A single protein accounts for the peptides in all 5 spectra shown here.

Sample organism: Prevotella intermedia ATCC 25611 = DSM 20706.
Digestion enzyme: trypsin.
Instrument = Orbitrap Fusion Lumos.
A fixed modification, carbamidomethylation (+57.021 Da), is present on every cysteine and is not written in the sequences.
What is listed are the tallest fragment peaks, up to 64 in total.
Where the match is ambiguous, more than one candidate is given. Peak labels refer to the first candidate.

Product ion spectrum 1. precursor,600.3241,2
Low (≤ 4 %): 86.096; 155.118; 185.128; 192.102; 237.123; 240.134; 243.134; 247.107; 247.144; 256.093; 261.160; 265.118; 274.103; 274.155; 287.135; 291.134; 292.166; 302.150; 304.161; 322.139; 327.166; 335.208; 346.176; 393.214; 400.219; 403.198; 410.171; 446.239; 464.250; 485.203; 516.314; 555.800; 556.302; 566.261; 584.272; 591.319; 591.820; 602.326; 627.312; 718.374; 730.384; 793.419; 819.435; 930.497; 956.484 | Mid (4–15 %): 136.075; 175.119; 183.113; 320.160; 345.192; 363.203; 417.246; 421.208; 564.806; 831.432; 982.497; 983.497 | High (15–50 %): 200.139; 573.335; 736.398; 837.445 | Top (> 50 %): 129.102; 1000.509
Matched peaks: y1 +R at 175.12; y2 +E at 304.16; y3 +L at 417.25; y4 +V at 516.31; y5 +G at 573.34; y6 +Y at 736.40; y7 +T at 837.45; y8 +Y at 1000.51; y9++ +K at 564.81; b2 +AK at 200.14; b3 +Y at 363.20; b4 +T at 464.25; b5 +Y at 627.31; y2-NH3 at 287.14; y3-NH3 at 400.22; y7-H2O at 819.44; y8-H2O at 982.50; y9-H2O++ at 555.80; b2-NH3 at 183.11; b3-H2O at 345.19; b3-NH3 at 346.18; b4-H2O at 446.24; a3 at 335.21; parent-H2O++ at 591.32; int. YT-CO at 237.12; int. LE at 243.13; int. YT-H2O at 247.11; int. YT at 265.12; int. KY at 292.17; int. YGV at 320.16; int. TYG at 322.14; int. KYT at 393.21; int. TYGV at 421.21; int. YTYG at 485.20; Imm-L/I at 86.10; Imm-Y at 136.08; parent-H2O++ isotope at 591.82; y8-H2O isotope at 983.50
Suggested sequence: AKYTYGVLER
Certainty: 0.99

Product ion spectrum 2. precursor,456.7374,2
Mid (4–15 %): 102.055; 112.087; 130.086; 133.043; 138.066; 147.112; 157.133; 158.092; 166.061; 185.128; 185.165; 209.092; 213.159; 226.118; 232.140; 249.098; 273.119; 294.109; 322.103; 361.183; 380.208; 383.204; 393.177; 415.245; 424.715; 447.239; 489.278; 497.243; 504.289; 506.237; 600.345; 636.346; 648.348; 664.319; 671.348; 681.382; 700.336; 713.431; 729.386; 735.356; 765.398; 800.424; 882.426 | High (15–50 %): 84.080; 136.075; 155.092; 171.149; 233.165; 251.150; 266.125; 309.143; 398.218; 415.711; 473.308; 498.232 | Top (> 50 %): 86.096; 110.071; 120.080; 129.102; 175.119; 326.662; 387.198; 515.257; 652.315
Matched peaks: y1 +R at 175.12; y3 +PD at 387.20; y4 +Q at 515.26; y5 +H at 652.32; y5++ at 326.66; y6 +L at 765.40; y6++ at 383.20; b3 +FLH at 398.22; y1-NH3 at 158.09; y2-NH3 at 273.12; y4-H2O at 497.24; y4-NH3 at 498.23; b3-H2O at 380.21; a2 at 233.17; int. QP at 226.12; int. LH at 251.15; int. HQ at 266.13; Imm-L/I at 86.10; Imm-H at 110.07; Imm-R-NH3 at 112.09; Imm-F at 120.08
Suggested sequence: FLHQPDR
Certainty: 0.99
Probably mixed in: NKLEFACSNKR (3+), giving y4 at 504.29; y5 at 664.32; y6 at 735.36; y7 at 882.43

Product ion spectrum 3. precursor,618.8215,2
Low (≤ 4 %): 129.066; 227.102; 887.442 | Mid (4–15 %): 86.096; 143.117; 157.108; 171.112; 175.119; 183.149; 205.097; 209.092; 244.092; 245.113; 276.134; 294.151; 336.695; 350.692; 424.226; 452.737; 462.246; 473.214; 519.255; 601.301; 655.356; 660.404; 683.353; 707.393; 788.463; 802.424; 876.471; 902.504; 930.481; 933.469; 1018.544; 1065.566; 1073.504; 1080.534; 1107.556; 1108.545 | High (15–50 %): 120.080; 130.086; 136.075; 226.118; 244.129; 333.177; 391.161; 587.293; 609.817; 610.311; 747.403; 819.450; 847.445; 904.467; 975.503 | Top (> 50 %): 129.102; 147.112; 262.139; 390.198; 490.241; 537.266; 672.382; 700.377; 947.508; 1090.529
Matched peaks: y1 +K at 147.11; y2 +D at 262.14; y3 +A at 333.18; y4 +G at 390.20; y5 +F at 537.27; y7 +PI at 747.40; y9 +GE at 933.47; y10 +F at 1080.53; b4 at 490.24; b5 +P at 587.29; b5++ at 294.15; b6 +I at 700.38; b6++ at 350.69; b7 +F at 847.45; b7++ at 424.23; b8 +G at 904.47; b8++ at 452.74; b9 +A at 975.50; b10 +D at 1090.53; y1-H2O at 129.10; y1-NH3 at 130.09; y2-H2O at 244.13; y2-NH3 at 245.11; y5-H2O at 519.26; b4-NH3 at 473.21; b6-NH3 at 683.35; b8-NH3 at 887.44; b10-NH3 at 1073.50; a4 at 462.25; a6 at 672.38; a7 at 819.45; a8 at 876.47; a9 at 947.51; parent-H2O++ at 609.82; parent-NH3++ at 610.31; int. GA at 129.07; int. FG at 205.10; int. EP-H2O at 209.09; int. EP at 227.10; int. GAD at 244.09; int. FGA at 276.13; int. FGAD at 391.16; int. PIFGAD at 601.30; Imm-L/I at 86.10; Imm-F at 120.08
Suggested sequence: RFGEPIFGADK
Certainty: 0.99

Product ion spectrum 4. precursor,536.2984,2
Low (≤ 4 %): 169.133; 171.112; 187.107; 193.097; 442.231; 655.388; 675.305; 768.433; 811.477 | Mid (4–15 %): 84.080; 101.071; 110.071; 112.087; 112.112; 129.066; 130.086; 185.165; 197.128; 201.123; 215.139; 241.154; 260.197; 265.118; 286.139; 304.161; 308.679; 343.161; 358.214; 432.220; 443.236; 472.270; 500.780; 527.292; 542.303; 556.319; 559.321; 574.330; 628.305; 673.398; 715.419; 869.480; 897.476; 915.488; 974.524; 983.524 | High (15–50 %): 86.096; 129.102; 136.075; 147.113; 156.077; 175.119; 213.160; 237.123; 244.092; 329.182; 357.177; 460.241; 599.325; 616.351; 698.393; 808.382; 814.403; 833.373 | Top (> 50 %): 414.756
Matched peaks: y1 +R at 175.12; y2 +E at 304.16; y5 +GVR at 616.35; y5++ at 308.68; y6 +V at 715.42; y6++ at 358.21; y7++ +I at 414.76; y8++ +D at 472.27; y9++ +G at 500.78; b2 +AG at 129.07; b3 +D at 244.09; b4 +I at 357.18; b8 at 768.43; b9 +E at 897.48; y3-NH3 at 443.24; y4-NH3 at 542.30; y5-NH3 at 599.33; y6-NH3 at 698.39; y7-NH3 at 811.48; y9-NH3 at 983.52; a2 at 101.07; a4 at 329.18; a9 at 869.48; parent-H2O++ at 527.29; int. IV-CO at 185.17; int. IV at 213.16; int. GDI at 286.14; Imm-L/I at 86.10; Imm-R-NH3 at 112.09
Suggested sequence: AGDIVGVRER
Certainty: 0.99

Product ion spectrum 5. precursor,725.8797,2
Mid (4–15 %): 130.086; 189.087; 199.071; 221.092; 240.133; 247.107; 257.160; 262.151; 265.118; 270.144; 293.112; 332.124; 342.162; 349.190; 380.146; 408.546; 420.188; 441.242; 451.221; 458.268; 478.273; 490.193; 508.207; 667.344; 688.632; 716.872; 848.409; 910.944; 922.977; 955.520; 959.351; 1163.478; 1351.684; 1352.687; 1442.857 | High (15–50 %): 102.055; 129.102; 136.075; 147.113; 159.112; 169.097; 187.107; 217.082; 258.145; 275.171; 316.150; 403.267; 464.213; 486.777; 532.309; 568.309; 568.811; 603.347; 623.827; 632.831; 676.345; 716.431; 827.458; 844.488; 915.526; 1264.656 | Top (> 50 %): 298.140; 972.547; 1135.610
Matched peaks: y1 +K at 147.11; y2 +Q at 275.17; y3 +K at 403.27; y4 +E at 532.31; y5 +A at 603.35; y6 +L at 716.43; y7 +Q at 844.49; y8 +A at 915.53; y8++ at 458.27; y9 +G at 972.55; y9++ at 486.78; y10 +Y at 1135.61; y10++ at 568.31; y11 +E at 1264.66; y11++ at 632.83; y12 +S at 1351.68; y12++ at 676.35; b2 +VS at 187.11; b3 +E at 316.15; b8 at 848.41; y1-H2O at 129.10; y1-NH3 at 130.09; y2-H2O at 257.16; y2-NH3 at 258.15; y7-NH3 at 827.46; y9-NH3 at 955.52; y11-H2O++ at 623.83; y12-H2O++ at 667.34; b2-H2O at 169.10; b3-H2O at 298.14; a2 at 159.11; parent-H2O++ at 716.87; int. SE-CO at 189.09; int. SE-H2O at 199.07; int. SE at 217.08; int. YG at 221.09; int. EY-CO at 265.12; int. EY at 293.11; int. SEY at 380.15; int. YGAQ at 420.19; Imm-E at 102.06; Imm-Y at 136.08; y10++ isotope at 568.81; y12 isotope at 1352.69
Suggested sequence: VSEYGAQLAEKQK
Certainty: 0.99

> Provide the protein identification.
Small ribosomal subunit protein uS4 (rpsD, A0A0H5BM77).

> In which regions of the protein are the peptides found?
RFGEPIFGADK (14-24), VSEYGAQLAEKQK (44-56), AKYTYGVLER (57-66), AGDIVGVRER (135-144), FLHQPDR (177-183).

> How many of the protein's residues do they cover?
Coverage: 51 of 202 residues, 25%.